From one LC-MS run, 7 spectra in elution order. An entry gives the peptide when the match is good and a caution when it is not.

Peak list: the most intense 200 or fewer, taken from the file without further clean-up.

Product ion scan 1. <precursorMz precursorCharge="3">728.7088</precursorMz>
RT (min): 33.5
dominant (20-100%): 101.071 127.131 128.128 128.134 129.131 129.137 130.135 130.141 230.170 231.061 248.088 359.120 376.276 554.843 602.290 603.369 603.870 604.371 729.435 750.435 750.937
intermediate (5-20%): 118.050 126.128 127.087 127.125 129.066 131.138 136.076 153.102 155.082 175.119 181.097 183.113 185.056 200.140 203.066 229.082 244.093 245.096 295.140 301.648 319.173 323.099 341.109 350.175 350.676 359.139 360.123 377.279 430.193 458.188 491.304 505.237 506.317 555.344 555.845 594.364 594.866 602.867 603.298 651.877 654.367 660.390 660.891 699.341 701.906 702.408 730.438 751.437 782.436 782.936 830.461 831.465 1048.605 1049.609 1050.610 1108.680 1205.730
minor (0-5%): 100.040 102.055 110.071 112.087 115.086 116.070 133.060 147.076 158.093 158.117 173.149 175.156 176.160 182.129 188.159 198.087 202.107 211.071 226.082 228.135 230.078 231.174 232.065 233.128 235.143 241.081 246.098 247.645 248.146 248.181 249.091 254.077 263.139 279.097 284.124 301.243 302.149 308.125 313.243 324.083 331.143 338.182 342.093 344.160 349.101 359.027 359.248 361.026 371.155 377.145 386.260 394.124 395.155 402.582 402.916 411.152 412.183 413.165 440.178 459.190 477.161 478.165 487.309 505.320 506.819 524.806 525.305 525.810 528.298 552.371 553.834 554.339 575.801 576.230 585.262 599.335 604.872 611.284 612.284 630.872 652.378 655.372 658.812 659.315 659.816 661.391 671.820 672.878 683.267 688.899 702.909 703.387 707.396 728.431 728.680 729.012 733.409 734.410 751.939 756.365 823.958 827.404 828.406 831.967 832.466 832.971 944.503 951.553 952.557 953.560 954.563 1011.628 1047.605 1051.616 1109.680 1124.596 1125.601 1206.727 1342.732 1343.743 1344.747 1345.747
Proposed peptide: DDQVYPM(ox)NPPK(tmt)YDK(tmt) (good, 85%) / DDQVYP(ox)MNPPK(tmt)YDK(tmt) (speculative, 10%)
Localization is not certain.
Precursor neutral mass: 2183.105 Da
Ions assigned (first sequence):
376.276 y1
491.304 y2
654.367 y3
1011.628 y4
506.317 y4^2+
1108.680 y5
554.843 y5^2+
1205.730 y6
603.369 y6^2+
660.390 y7^2+
782.436 y9^2+
231.061 b2
359.120 b3
458.188 b4
359.248 y1-NH3
319.173 y3-NH3^2+
594.364 y6-H2O^2+
651.877 y7-NH3^2+
750.435 y9-CH4SO^2+
341.109 b3-H2O
342.093 b3-NH3
440.178 b4-H2O
203.066 a2
430.193 a4
200.140 int(QV-CO)
228.135 int(QV)
235.143 int(VY-CO)
244.093 int(DQ)
245.096 int(PM(ox))
263.139 int(VY)
279.097 int(YD)
359.139 int(PM(ox)N)
552.371 int(PPK(tmt))
733.409 int(PK(tmt)YD)
830.461 int(PPK(tmt)YD)
101.071 immonium Q
136.076 immonium Y
230.170 tag ion
126.128 tag reporter
127.125 tag reporter
127.131 tag reporter
128.128 tag reporter
128.134 tag reporter
129.131 tag reporter
129.137 tag reporter
130.135 tag reporter
130.141 tag reporter
131.138 tag reporter
231.174 tag ion iso1
232.065 b2 iso1
246.098 int(PM(ox)) iso1
360.123 b3 iso1
377.279 y1 iso1
459.190 b4 iso1
506.819 y4^2+ iso1
555.344 y5^2+ iso1
555.845 y5^2+ iso2
594.866 y6-H2O^2+ iso1
603.870 y6^2+ iso1
604.371 y6^2+ iso2
604.872 y6^2+ iso3
652.378 y7-NH3^2+ iso1
655.372 y3 iso1
660.891 y7^2+ iso1
661.391 y7^2+ iso2
734.410 int(PK(tmt)YD) iso1
750.937 y9-CH4SO^2+ iso1
751.437 y9-CH4SO^2+ iso2
751.939 y9-CH4SO^2+ iso3
782.936 y9^2+ iso1
831.465 int(PPK(tmt)YD) iso1
832.466 int(PPK(tmt)YD) iso2
1109.680 y5 iso1
1206.727 y6 iso1

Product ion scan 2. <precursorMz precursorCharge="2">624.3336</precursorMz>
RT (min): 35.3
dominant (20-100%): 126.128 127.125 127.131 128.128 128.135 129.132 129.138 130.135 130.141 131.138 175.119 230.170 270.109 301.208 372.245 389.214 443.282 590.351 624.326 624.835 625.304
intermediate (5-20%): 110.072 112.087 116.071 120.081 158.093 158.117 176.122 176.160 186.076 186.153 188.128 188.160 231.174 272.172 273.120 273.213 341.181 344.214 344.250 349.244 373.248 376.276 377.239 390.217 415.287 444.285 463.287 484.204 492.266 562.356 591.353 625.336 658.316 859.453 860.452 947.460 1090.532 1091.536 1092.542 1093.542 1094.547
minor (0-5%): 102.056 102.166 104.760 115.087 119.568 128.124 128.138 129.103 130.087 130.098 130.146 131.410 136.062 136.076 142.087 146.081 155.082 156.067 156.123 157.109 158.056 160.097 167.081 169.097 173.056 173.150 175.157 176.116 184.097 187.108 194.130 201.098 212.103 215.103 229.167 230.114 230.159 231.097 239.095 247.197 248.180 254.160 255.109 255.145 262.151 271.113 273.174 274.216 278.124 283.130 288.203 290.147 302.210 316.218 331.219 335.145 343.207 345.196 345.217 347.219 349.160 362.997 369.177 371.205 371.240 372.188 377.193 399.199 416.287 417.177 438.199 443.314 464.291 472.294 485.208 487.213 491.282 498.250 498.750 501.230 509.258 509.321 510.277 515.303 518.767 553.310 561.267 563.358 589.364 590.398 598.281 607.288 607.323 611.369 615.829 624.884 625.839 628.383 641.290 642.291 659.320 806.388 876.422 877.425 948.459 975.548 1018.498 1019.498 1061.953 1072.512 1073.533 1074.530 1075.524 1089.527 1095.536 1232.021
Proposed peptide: (tmt)-AAAFPGDVDR (firm, 99%)
Precursor neutral mass: 1246.653 Da
Cleavage: one end was not made by the enzyme
Ions assigned:
175.119 y1
290.147 y2
389.214 y3
561.267 y5
658.316 y6
876.422 y8
947.460 y9
301.208 b1
372.245 b2
443.282 b3
590.351 b4
859.453 b7
157.109 y1-H2O
158.093 y1-NH3
273.120 y2-NH3
371.205 y3-H2O
372.188 y3-NH3
487.213 y4-NH3
641.290 y6-NH3
273.213 a1
344.250 a2
415.287 a3
562.356 a4
155.082 int(PG)
173.056 int(GD)
187.108 int(DV-CO)
215.103 int(DV)
270.109 int(PGD)
369.177 int(PGDV)
417.177 int(FPGD)
484.204 int(PGDVD)
112.087 immonium R-NH3
120.081 immonium F
230.170 tag ion
126.128 tag reporter
127.125 tag reporter
127.131 tag reporter
128.124 tag reporter
128.128 tag reporter
128.135 tag reporter
128.138 tag reporter
129.132 tag reporter
129.138 tag reporter
130.135 tag reporter
130.141 tag reporter
130.146 tag reporter
131.138 tag reporter
176.122 y1 iso1
231.174 tag ion iso1
271.113 int(PGD) iso1
274.216 a1 iso1
302.210 b1 iso1
373.248 b2 iso1
390.217 y3 iso1
416.287 a3 iso1
444.285 b3 iso1
485.208 int(PGDVD) iso1
563.358 a4 iso1
591.353 b4 iso1
642.291 y6-NH3 iso1
659.320 y6 iso1
860.452 b7 iso1
877.425 y8 iso1
948.459 y9 iso1

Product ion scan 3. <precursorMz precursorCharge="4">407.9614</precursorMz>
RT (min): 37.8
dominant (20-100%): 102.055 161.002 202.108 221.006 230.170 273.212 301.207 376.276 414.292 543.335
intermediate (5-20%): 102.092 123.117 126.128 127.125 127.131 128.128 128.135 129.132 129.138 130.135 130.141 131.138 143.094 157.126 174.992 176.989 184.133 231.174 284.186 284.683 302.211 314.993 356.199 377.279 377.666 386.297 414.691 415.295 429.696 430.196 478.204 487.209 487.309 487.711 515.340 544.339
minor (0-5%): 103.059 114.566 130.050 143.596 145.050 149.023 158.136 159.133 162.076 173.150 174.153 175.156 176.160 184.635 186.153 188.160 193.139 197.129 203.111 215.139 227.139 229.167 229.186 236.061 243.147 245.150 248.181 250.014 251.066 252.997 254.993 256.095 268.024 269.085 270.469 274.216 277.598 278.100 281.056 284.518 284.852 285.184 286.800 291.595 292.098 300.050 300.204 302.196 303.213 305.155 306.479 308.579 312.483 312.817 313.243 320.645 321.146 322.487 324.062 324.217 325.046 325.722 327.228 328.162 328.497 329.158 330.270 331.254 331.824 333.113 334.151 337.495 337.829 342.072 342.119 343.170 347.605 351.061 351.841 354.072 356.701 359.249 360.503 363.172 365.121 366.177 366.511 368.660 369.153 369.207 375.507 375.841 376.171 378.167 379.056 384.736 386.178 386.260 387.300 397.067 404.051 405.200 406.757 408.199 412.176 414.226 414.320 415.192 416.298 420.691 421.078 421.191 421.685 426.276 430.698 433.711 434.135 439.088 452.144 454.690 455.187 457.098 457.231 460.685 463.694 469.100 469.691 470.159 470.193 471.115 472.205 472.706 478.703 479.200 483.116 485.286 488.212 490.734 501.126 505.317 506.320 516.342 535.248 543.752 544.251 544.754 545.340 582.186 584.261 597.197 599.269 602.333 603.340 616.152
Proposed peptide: (tmt)-ALELDSNNEK(tmt) + a calcium ion in place of two protons (+37.947 Da) (site open) (good, 90%)
Precursor neutral mass: 1627.816 Da
Ions assigned:
376.276 y1
329.158 y3^2+
386.178 y4^2+
429.696 y5^2+
487.209 y6^2+
543.752 y7^2+
301.207 b1
414.292 b2
543.335 b3
359.249 y1-NH3
320.645 y3-NH3^2+
377.666 y4-NH3^2+
420.691 y5-H2O^2+
478.204 y6-H2O^2+
599.269 y8-H2O^2+
273.212 a1
386.297 a2
515.340 a3
430.196 int(LDSN)
483.116 int(SNNE(ca))
102.055 immonium E
230.170 tag ion
126.128 tag reporter
127.125 tag reporter
127.131 tag reporter
128.128 tag reporter
128.135 tag reporter
129.132 tag reporter
129.138 tag reporter
130.135 tag reporter
130.141 tag reporter
131.138 tag reporter
103.059 immonium E iso1
231.174 tag ion iso1
274.216 a1 iso1
302.211 b1 iso1
303.213 b1 iso2
321.146 y3-NH3^2+ iso1
377.279 y1 iso1
378.167 y4-NH3^2+ iso1
387.300 a2 iso1
421.191 y5-H2O^2+ iso1
478.703 y6-H2O^2+ iso1
479.200 y6-H2O^2+ iso2
487.711 y6^2+ iso1
488.212 y6^2+ iso2
516.342 a3 iso1
544.251 y7^2+ iso1
544.339 b3 iso1
544.754 y7^2+ iso2
545.340 b3 iso2

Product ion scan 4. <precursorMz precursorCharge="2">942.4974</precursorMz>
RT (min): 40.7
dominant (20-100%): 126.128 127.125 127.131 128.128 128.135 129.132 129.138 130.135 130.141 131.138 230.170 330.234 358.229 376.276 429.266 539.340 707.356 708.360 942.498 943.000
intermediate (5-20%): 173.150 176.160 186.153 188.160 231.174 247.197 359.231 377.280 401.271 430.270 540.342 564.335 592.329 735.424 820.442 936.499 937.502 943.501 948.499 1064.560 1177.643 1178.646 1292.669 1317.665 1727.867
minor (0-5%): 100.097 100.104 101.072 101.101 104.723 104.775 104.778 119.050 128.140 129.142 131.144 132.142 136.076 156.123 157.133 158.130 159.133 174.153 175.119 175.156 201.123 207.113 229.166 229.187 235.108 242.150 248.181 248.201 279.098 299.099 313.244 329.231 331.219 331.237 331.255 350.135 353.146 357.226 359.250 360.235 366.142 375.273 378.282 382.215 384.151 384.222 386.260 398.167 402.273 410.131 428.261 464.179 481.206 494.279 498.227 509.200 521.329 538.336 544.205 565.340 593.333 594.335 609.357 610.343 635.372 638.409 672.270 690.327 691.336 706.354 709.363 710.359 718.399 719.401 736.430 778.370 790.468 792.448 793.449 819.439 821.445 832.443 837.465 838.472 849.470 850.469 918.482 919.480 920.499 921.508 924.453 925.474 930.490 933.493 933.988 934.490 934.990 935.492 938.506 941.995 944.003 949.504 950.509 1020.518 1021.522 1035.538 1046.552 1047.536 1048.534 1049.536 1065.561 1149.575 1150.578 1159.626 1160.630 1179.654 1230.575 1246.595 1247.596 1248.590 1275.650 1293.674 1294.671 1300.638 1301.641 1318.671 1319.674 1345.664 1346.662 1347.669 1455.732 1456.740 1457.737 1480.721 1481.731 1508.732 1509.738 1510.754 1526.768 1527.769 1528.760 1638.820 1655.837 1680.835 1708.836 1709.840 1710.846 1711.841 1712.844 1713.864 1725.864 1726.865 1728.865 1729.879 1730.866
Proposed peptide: (tmt)-QAYDLQSD(-h2o)NVYK(tmt) (fair, 80%) / (tmt)-QAYDLQSND(-h2o)VYK(tmt) (speculative, 5%)
Two adjacent residues could be the other way round.
Precursor neutral mass: 1882.980 Da
Ions assigned (first sequence):
376.276 y1
539.340 y2
638.409 y3
849.470 y5
936.499 y6
1064.560 y7
1177.643 y8
1292.669 y9
1455.732 y10
1526.768 y11
358.229 b1
429.266 b2
592.329 b3
707.356 b4
820.442 b5
948.499 b6
1035.538 b7
1246.595 b9
1345.664 b10
1508.732 b11
359.250 y1-NH3
521.329 y2-H2O
735.424 y4-NH3
832.443 y5-NH3
918.482 y6-H2O
919.480 y6-NH3
1046.552 y7-H2O
1047.536 y7-NH3
1159.626 y8-H2O
1275.650 y9-NH3
690.327 b4-NH3
930.490 b6-H2O
330.234 a1
401.271 a2
564.335 a3
792.448 a5
920.499 a6
1317.665 a10
1480.721 a11
933.493 p-H2O^2+
933.988 p-NH3^2+
942.498 p^2+
207.113 int(AY-CO)
235.108 int(AY)
242.150 int(LQ)
279.098 int(YD)
299.099 int(SD(-h2o)N)
350.135 int(AYD)
398.167 int(SD(-h2o)NV)
101.072 immonium Q
136.076 immonium Y
230.170 tag ion
126.128 tag reporter
127.125 tag reporter
127.131 tag reporter
128.128 tag reporter
128.135 tag reporter
128.140 tag reporter
129.132 tag reporter
129.138 tag reporter
129.142 tag reporter
130.135 tag reporter
130.141 tag reporter
131.138 tag reporter
131.144 tag reporter
132.142 tag reporter iso1
231.174 tag ion iso1
331.237 a1 iso1
359.231 b1 iso1
360.235 b1 iso2
377.280 y1 iso1
378.282 y1 iso2
402.273 a2 iso1
430.270 b2 iso1
540.342 y2 iso1
565.340 a3 iso1
593.333 b3 iso1
594.335 b3 iso2
691.336 b4-NH3 iso1
708.360 b4 iso1
709.363 b4 iso2
736.430 y4-NH3 iso1
793.449 a5 iso1
821.445 b5 iso1
850.469 y5 iso1
921.508 a6 iso1
934.490 p-NH3^2+ iso1
934.990 p-NH3^2+ iso2
935.492 p-NH3^2+ iso3
937.502 y6 iso1
938.506 y6 iso2
943.000 p^2+ iso1
943.501 p^2+ iso2
944.003 p^2+ iso3
949.504 b6 iso1
950.509 b6 iso2
1048.534 y7-NH3 iso1
1049.536 y7-NH3 iso2
1065.561 y7 iso1
1160.630 y8-H2O iso1
1178.646 y8 iso1
1179.654 y8 iso2
1247.596 b9 iso1
1248.590 b9 iso2
1293.674 y9 iso1
1294.671 y9 iso2
1318.671 a10 iso1
1319.674 a10 iso2
1346.662 b10 iso1
1347.669 b10 iso2
1456.740 y10 iso1
1457.737 y10 iso2
1481.731 a11 iso1
1509.738 b11 iso1
1510.754 b11 iso2
1527.769 y11 iso1
1528.760 y11 iso2

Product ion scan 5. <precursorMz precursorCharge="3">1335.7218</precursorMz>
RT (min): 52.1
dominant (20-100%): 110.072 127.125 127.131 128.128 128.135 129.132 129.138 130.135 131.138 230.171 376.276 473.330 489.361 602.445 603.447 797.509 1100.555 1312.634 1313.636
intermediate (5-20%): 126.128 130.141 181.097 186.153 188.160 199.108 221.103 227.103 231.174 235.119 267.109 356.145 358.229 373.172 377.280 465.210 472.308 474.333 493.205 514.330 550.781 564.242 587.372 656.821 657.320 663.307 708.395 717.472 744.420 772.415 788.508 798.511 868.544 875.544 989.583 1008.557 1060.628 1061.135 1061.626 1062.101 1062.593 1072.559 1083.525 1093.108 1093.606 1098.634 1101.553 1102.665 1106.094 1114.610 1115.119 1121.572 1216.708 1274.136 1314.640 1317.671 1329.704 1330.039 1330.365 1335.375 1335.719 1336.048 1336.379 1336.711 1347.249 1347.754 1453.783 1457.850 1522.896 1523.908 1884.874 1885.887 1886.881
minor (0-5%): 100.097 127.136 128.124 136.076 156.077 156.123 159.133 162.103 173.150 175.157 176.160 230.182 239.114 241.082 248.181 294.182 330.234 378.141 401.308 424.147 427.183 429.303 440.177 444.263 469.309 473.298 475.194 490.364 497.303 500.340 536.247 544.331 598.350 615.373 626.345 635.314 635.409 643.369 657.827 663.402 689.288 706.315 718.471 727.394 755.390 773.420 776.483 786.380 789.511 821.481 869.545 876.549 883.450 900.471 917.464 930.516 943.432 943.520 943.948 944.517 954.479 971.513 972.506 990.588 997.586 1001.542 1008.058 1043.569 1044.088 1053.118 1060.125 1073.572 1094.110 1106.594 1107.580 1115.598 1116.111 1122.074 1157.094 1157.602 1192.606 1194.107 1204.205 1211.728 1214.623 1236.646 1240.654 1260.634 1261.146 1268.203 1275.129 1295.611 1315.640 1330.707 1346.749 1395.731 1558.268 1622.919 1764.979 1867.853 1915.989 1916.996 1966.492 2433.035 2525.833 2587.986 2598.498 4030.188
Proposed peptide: (tmt)-QREEQAEPDGTEVADK(tmt)AAYLQNLNSADLLK(tmt) at M+1 (good, 90%)
Precursor neutral mass: 4004.144 Da (M+1 peak)
Ions assigned:
376.276 y1
489.361 y2
602.445 y3
717.472 y4
788.508 y5
875.544 y6
989.583 y7
1102.665 y8
1216.708 y9
1457.850 y11
1060.628 y15^2+
1346.749 y21^2+
358.229 b1
514.330 b2
643.369 b3
772.415 b4
900.471 b5
971.513 b6
1100.555 b7
550.781 b7^2+
1312.634 b9
656.821 b9^2+
1884.874 b15
1121.572 b16^2+
1157.094 b17^2+
1192.606 b18^2+
1274.136 b19^2+
497.303 b2-NH3
626.345 b3-NH3
755.390 b4-NH3
883.450 b5-NH3
954.479 b6-NH3
1083.525 b7-NH3
1295.611 b9-NH3
1867.853 b15-NH3
330.234 a1
615.373 a3
744.420 a4
943.520 a6
1072.559 a7
1329.704 p-NH3^3+
1335.375 p^3+
199.108 int(EP-CO)
227.103 int(EP)
401.308 int(K(tmt)A-CO)
429.303 int(K(tmt)A)
500.340 int(K(tmt)AA)
544.331 int(ADK(tmt))
663.402 int(K(tmt)AAY)
136.076 immonium Y
230.171 tag ion
126.128 tag reporter
127.125 tag reporter
127.131 tag reporter
127.136 tag reporter
128.124 tag reporter
128.128 tag reporter
128.135 tag reporter
129.132 tag reporter
129.138 tag reporter
130.135 tag reporter
130.141 tag reporter
131.138 tag reporter
231.174 tag ion iso1
377.280 y1 iso1
490.364 y2 iso1
603.447 y3 iso1
657.320 b9^2+ iso1
657.827 b9^2+ iso2
718.471 y4 iso1
773.420 b4 iso1
789.511 y5 iso1
876.549 y6 iso1
944.517 a6 iso1
990.588 y7 iso1
1061.135 y15^2+ iso1
1073.572 a7 iso1
1101.553 b7 iso1
1122.074 b16^2+ iso1
1157.602 b17^2+ iso1
1313.636 b9 iso1
1314.640 b9 iso2
1315.640 b9 iso3
1330.039 p-NH3^3+ iso1
1330.365 p-NH3^3+ iso2
1330.707 p-NH3^3+ iso3
1335.719 p^3+ iso1
1336.048 p^3+ iso2
1336.379 p^3+ iso3
1347.249 y21^2+ iso1
1347.754 y21^2+ iso2
1885.887 b15 iso1
1886.881 b15 iso2

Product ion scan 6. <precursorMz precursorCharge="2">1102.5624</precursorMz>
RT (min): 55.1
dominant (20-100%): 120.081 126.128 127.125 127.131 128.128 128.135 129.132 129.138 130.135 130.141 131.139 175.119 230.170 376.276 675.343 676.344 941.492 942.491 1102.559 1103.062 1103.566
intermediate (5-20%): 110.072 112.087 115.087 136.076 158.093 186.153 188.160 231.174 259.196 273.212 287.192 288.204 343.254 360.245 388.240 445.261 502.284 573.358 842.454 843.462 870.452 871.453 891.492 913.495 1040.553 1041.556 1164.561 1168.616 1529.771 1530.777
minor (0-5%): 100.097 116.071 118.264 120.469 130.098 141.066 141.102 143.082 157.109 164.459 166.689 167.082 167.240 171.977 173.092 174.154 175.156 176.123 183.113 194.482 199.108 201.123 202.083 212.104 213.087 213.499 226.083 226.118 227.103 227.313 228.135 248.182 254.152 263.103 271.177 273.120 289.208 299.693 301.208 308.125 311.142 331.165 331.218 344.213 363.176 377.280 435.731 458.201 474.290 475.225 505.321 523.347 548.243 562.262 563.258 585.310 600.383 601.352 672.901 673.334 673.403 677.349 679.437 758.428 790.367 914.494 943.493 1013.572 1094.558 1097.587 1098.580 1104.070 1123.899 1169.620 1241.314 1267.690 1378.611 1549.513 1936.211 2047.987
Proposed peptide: (tmt)-GTGGVD(-h2o)TAAVGAVFDISNADR (fair, 75%) / (tmt)-GTGGVDT(-h2o)AAVGAVFDISNADR (speculative, 10%)
Localization is not certain.
Precursor neutral mass: 2203.110 Da
Ions assigned (first sequence):
175.119 y1
475.225 y4
562.262 y5
675.343 y6
790.367 y7
1164.561 y11
287.192 b1
388.240 b2
445.261 b3
502.284 b4
601.352 b5
870.452 b8
941.492 b9
1040.553 b10
1097.587 b11
1168.616 b12
1267.690 b13
1529.771 b15
157.109 y1-H2O
158.093 y1-NH3
273.120 y2-NH3
458.201 y4-NH3
259.196 a1
360.245 a2
474.290 a4
573.358 a5
842.454 a8
913.495 a9
1102.559 p^2+
115.087 int(AA-CO)
143.082 int(AA)
173.092 int(TA)
183.113 int(IS-H2O)
201.123 int(IS)
202.083 int(SN)
228.135 int(AVG)
263.103 int(FD)
112.087 immonium R-NH3
120.081 immonium F
230.170 tag ion
126.128 tag reporter
127.125 tag reporter
127.131 tag reporter
128.128 tag reporter
128.135 tag reporter
129.132 tag reporter
129.138 tag reporter
130.135 tag reporter
130.141 tag reporter
131.139 tag reporter
176.123 y1 iso1
231.174 tag ion iso1
676.344 y6 iso1
677.349 y6 iso2
843.462 a8 iso1
871.453 b8 iso1
914.494 a9 iso1
942.491 b9 iso1
943.493 b9 iso2
1041.556 b10 iso1
1103.062 p^2+ iso1
1103.566 p^2+ iso2
1104.070 p^2+ iso3
1169.620 b12 iso1
1530.777 b15 iso1

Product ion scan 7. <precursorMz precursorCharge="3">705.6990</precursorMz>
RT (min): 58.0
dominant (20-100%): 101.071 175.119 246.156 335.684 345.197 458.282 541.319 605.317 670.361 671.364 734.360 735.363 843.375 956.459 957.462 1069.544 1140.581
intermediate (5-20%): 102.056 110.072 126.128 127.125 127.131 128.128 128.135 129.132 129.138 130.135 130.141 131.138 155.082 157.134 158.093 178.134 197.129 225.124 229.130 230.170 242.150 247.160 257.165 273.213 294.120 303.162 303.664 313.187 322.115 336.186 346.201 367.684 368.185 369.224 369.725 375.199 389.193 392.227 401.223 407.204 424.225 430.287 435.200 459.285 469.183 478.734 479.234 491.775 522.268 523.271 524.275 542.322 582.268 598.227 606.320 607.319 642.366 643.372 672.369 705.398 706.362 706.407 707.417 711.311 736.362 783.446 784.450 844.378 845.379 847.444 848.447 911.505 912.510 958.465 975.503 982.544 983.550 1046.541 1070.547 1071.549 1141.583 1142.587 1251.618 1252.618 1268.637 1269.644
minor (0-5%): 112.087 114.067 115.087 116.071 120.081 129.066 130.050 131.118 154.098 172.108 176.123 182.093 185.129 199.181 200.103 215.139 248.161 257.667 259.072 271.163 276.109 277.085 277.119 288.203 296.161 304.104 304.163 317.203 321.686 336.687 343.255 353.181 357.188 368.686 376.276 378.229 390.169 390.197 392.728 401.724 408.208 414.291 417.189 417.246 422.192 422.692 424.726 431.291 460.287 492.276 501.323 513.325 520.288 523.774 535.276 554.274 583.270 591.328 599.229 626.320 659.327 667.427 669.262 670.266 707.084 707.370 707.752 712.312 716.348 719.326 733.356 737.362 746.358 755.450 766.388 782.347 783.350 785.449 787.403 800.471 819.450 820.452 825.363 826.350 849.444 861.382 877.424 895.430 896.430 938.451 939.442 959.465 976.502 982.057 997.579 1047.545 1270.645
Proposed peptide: (tmt)-DLM(ox)ELQALID(-h2o)SHFEAR (good, 85%) / another sequence or form (speculative, 15%)
Precursor neutral mass: 2114.075 Da
Ions assigned:
175.119 y1
246.156 y2
375.199 y3
522.268 y4
659.327 y5
746.358 y6
843.375 y7
422.192 y7^2+
956.459 y8
478.734 y8^2+
1069.544 y9
535.276 y9^2+
1140.581 y10
1268.637 y11
345.197 b1
458.282 b2
605.317 b3
734.360 b4
847.444 b5
975.503 b6
1046.541 b7
158.093 y1-NH3
229.130 y2-NH3
357.188 y3-H2O
825.363 y7-H2O
826.350 y7-NH3
938.451 y8-H2O
939.442 y8-NH3
1251.618 y11-NH3
541.319 b3-CH4SO
670.361 b4-CH4SO
716.348 b4-H2O
783.446 b5-CH4SO
911.505 b6-CH4SO
982.544 b7-CH4SO
317.203 a1
430.287 a2
706.362 a4
819.450 a5
157.134 int(AL-CO)
172.108 int(QA-CO)
185.129 int(AL)
200.103 int(QA)
242.150 int(LQ)
259.072 int(M(ox)E-H2O)
277.085 int(M(ox)E)
277.119 int(FE)
304.104 int(D(-h2o)SH-H2O)
313.187 int(LQA)
322.115 int(D(-h2o)SH)
390.169 int(LM(ox)E)
435.200 int(ID(-h2o)SH)
469.183 int(D(-h2o)SHF)
101.071 immonium Q
102.056 immonium E
110.072 immonium H
112.087 immonium R-NH3
120.081 immonium F
230.170 tag ion
126.128 tag reporter
127.125 tag reporter
127.131 tag reporter
128.128 tag reporter
128.135 tag reporter
129.132 tag reporter
129.138 tag reporter
130.135 tag reporter
130.141 tag reporter
131.138 tag reporter
176.123 y1 iso1
247.160 y2 iso1
346.201 b1 iso1
422.692 y7^2+ iso1
431.291 a2 iso1
459.285 b2 iso1
460.287 b2 iso2
479.234 y8^2+ iso1
523.271 y4 iso1
542.322 b3-CH4SO iso1
606.320 b3 iso1
607.319 b3 iso2
671.364 b4-CH4SO iso1
672.369 b4-CH4SO iso2
707.370 a4 iso1
735.363 b4 iso1
736.362 b4 iso2
737.362 b4 iso3
784.450 b5-CH4SO iso1
785.449 b5-CH4SO iso2
820.452 a5 iso1
844.378 y7 iso1
845.379 y7 iso2
848.447 b5 iso1
849.444 b5 iso2
912.510 b6-CH4SO iso1
957.462 y8 iso1
958.465 y8 iso2
959.465 y8 iso3
976.502 b6 iso1
983.550 b7-CH4SO iso1
1047.545 b7 iso1
1070.547 y9 iso1
1071.549 y9 iso2
1141.583 y10 iso1
1142.587 y10 iso2
1252.618 y11-NH3 iso1
1269.644 y11 iso1
1270.645 y11 iso2

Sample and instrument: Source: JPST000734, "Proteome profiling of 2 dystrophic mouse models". Species sampled: Mus musculus. Conditions of this sample: strain: C57BL/6 background; material: tibialis anterior muscle; health: mixed: healthy and Duchenne muscular dystrophy models; time: 16 weeks of age; multiplexed genotypes: wild type, mdx, mdx52 (3 mice each); fraction: IEF fraction 29. Cleavage enzyme: trypsin. Instrument: Q Exactive (fragmentation by HCD).